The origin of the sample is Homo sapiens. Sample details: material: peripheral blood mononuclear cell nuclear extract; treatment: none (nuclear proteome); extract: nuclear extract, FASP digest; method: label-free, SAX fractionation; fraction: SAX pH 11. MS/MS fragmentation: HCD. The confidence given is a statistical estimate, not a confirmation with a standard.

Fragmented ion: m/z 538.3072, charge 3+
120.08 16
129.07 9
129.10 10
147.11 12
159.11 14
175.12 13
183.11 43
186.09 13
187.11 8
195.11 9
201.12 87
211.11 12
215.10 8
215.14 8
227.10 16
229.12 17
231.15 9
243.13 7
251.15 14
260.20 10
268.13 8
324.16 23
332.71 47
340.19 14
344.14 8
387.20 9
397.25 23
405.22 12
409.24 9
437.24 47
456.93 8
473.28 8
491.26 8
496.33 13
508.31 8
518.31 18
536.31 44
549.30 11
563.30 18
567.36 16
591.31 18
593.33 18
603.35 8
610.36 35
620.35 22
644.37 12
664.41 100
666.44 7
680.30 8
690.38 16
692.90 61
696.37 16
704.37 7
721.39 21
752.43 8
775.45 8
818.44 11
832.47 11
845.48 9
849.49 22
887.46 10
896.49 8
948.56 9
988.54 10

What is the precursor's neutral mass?
From (m/z − 1.00728) × 3 we get 1611.900 Da.

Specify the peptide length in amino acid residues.
It contains 15 residues.

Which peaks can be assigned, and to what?
664.41: y6; 201.12: a2; 692.90: y13++; 332.71: y6++; 437.24: PPEL internal; 536.31: PPELV internal; 397.25: y3; 324.16: PPE internal; 849.49: y8; 593.33: PPELVG internal; 518.31: PAVHL internal; 229.12: b2; 567.36: y5; 227.10: PE internal; 251.15: HL internal; 340.19: PEL internal; 186.09: GQ internal; 496.33: y4; 644.37: y12++; 405.22: PAVH internal; 147.11: y1; 211.11: b2-H2O; 832.47: y8-NH3; 129.10: y1-H2O; 260.20: y2; 948.56: y9; 195.11: PP internal; 215.14: EL-CO internal; 775.45: y7-NH3; 243.13: EL internal

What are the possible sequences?
EVPPELVGQPAVHLK
Match confidence: firm, 99%
Other candidates: none found

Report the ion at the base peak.
The peak at m/z 664.41 is y6: the last 6 residues (PAVHLK), charge 1+.

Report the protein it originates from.
Calpain-1 catalytic subunit (CAPN1, P07384), residues 447 to 461.